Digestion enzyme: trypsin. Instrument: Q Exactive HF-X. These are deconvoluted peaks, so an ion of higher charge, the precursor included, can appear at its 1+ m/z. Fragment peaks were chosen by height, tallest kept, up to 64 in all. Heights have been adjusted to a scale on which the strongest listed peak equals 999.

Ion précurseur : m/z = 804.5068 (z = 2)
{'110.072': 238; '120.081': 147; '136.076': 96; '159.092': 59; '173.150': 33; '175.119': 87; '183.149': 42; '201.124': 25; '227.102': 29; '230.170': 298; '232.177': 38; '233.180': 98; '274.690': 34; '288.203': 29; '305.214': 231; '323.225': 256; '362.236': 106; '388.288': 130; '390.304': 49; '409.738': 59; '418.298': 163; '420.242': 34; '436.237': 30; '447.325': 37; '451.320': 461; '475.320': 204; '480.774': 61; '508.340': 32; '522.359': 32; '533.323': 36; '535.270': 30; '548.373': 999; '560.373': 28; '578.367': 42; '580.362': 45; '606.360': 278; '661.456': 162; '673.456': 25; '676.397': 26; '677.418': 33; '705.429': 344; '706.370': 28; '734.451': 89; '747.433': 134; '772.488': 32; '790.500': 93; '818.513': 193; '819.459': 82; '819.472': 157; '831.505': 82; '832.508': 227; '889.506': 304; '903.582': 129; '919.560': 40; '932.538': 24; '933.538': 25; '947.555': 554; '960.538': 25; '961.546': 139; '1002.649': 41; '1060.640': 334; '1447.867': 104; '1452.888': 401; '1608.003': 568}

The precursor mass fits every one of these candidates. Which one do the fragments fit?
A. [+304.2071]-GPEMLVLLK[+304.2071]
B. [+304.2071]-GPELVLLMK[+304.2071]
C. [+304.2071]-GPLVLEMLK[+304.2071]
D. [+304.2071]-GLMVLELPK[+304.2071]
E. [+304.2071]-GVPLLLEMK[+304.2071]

Best fit: D
The matched b and y ions number 2 for A, 2 for B, 2 for C, 13 for D and 2 for E.

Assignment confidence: 99%
Annotation: 548.373 y2, 1608.003 precursor, 947.555 b6, 451.320 y1, 705.429 b4, 1060.640 b7, 606.360 b3, 305.214 intact tag, 475.320 b2, 818.513 b5, 661.456 y3, 903.582 y5, 362.236 b1, 790.500 y4, 578.367 a3, 1002.649 y6, 919.560 a6, 447.325 a2, 772.488 y4-H2O